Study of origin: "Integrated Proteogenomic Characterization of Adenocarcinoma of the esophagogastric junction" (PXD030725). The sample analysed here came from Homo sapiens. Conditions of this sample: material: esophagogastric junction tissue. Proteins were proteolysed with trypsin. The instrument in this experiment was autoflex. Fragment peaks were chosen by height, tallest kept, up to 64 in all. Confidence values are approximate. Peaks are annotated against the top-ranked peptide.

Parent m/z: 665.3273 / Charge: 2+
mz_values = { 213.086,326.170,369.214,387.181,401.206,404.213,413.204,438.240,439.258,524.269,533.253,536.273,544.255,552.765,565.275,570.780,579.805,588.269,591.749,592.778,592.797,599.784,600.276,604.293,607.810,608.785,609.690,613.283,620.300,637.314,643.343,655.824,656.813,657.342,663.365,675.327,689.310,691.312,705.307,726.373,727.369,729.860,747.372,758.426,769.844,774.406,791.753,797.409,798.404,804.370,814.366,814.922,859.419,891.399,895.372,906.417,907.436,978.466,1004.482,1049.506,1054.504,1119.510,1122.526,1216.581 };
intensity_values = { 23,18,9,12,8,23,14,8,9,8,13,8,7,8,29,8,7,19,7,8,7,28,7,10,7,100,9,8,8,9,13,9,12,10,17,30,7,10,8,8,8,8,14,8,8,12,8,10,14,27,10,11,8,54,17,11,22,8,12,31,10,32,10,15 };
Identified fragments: y3 (404.213), y4 (533.253), y5 (604.293), y6 (675.327), y7 (804.370), y8 (891.399), y9 (1004.482), y10 (1119.510), y11 (1216.581), y11^2 (608.785), b3 (326.170), b4 (439.258), b7 (726.373), b8 (797.409), b10 (1054.504), y3-NH3 (387.181), y11-H2O^2 (599.784), y11-NH3^2 (600.276), b6-H2O (637.314), prec-NH3^2 (656.813), int(PD) (213.086), int(PDLS) (413.204), int(PDLSEA) (613.283)
Candidate sequences: {"LPDLSEAAEQEK": "99%"}
PTMs: none
Molecular formula: C56H92N14O23
Precursor mass error: -4.5 ppm
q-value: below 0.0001
From protein: Inositol 1,4,5-triphosphate receptor associated 1 (IRAG1, Q9Y6F6)
Protein's organism: Homo sapiens
Order not shown by the fragments: E11-K12